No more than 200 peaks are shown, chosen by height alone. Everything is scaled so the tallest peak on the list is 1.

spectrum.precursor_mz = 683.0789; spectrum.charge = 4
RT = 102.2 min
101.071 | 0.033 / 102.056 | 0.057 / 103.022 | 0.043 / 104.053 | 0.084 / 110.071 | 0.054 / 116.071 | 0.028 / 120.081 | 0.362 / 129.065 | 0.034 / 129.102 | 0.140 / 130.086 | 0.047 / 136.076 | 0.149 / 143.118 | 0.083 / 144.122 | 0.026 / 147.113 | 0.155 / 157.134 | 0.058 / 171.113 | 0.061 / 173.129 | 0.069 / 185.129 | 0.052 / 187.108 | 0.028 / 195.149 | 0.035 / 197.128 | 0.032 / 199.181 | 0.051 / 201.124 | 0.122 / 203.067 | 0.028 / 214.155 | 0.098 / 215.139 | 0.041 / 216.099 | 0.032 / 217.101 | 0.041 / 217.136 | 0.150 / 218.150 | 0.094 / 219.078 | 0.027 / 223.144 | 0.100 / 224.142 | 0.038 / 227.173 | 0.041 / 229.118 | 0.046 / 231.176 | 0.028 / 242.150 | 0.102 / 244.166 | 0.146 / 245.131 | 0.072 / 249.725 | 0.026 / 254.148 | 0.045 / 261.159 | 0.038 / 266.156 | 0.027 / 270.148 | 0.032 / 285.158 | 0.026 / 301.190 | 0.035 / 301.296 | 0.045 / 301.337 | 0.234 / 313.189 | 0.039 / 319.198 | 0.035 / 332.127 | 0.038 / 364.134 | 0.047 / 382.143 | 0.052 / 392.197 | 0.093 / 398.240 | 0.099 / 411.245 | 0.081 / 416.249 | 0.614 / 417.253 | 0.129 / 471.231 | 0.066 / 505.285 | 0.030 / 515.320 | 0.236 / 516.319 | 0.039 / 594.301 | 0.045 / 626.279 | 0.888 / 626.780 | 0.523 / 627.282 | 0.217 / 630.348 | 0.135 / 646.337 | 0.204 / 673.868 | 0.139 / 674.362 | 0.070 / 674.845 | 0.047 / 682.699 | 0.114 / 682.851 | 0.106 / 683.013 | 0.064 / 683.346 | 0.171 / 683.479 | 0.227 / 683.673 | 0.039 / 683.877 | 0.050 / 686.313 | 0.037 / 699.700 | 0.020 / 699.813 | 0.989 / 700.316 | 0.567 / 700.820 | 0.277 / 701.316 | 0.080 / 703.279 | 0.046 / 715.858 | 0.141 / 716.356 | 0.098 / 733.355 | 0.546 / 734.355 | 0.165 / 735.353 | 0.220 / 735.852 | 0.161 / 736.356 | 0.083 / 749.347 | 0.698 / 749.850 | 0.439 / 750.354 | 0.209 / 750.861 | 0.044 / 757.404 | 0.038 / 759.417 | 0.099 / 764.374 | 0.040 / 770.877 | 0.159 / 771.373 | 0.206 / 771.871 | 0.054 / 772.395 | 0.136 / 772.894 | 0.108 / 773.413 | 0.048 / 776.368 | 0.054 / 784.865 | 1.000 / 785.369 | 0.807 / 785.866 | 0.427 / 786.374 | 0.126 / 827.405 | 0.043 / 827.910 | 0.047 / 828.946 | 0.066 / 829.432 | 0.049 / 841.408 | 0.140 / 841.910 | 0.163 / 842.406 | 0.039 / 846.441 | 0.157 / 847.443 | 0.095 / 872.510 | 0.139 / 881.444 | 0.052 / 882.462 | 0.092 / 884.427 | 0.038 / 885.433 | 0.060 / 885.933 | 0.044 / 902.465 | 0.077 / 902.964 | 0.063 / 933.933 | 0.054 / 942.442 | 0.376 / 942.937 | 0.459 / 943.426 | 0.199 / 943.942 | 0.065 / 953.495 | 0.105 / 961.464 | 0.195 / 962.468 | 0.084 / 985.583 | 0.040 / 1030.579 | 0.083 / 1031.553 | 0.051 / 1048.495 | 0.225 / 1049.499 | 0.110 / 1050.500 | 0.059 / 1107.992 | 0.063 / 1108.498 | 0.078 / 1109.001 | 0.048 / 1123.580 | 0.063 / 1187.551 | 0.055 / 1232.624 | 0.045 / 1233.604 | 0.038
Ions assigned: y1 at 147.113 | y2 at 218.150 | y3 at 319.198 | y4 at 416.249 | y5 at 515.320 | y6 at 630.348 | y7 at 733.355 | y8 at 846.441 | y9 at 961.464 | y10 at 1048.495 | y12 at 1232.624 | y22^2 at 1187.551 | b5 at 471.231 | b12^2 at 626.279 | b13^2 at 699.813 | b14^2 at 749.347 | b15^2 at 784.865 | b16^2 at 841.408 | b18^2 at 942.442 | b21^2 at 1107.992 | y1-H2O at 129.102 | y1-NH3 at 130.086 | y2-NH3 at 201.124 | y3-H2O at 301.190 | y4-H2O at 398.240 | b18-NH3^2 at 933.933 | internal GA-CO at 101.071 | internal GA at 129.065 | internal VA-CO at 143.118 | internal AL-CO at 157.134 | internal VA at 171.113 | internal AL at 185.129 | internal VP at 197.128 | internal SD at 203.067 | internal IC at 217.101 | internal MS at 219.078 | internal DI at 229.118 | internal DIC at 332.127 | immonium M at 104.053 | immonium F at 120.081 | y4 isotope at 417.253 | y5 isotope at 516.319 | b12^2 isotope at 626.780 | b12^2 2nd isotope at 627.282 | b13^2 isotope at 700.316 | b13^2 2nd isotope at 700.820 | b13^2 3rd isotope at 701.316 | y7 isotope at 734.355 | b14^2 isotope at 749.850 | b14^2 2nd isotope at 750.354 | b14^2 3rd isotope at 750.861 | b15^2 isotope at 785.369 | b15^2 2nd isotope at 785.866 | b15^2 3rd isotope at 786.374 | b16^2 isotope at 841.910 | b16^2 2nd isotope at 842.406 | y8 isotope at 847.443 | b18^2 isotope at 942.937 | y9 isotope at 962.468 | y10 isotope at 1049.499 | y10 2nd isotope at 1050.500 | b21^2 isotope at 1108.498 | b21^2 2nd isotope at 1109.001
Leading candidate: ARGADRMSSFGDFVALSDICDVPTAK
Confidence in the match: very strong
Calculated mass: 2728.2949 Da | Mass error: -3.1 ppm | Explained intensity: 67% | Backbone bonds with an ion: 16 of 25 | Protein's organism: Mus musculus | Precursor neutral mass: 2728.286 Da | Residues whose order the peaks leave open: A1-A4, R6-D12

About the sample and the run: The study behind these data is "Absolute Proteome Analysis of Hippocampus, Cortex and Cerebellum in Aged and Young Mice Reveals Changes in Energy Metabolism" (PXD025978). Sample origin: Mus musculus. Proteolysis was carried out with trypsin. These are HCD spectra acquired on Q Exactive HF.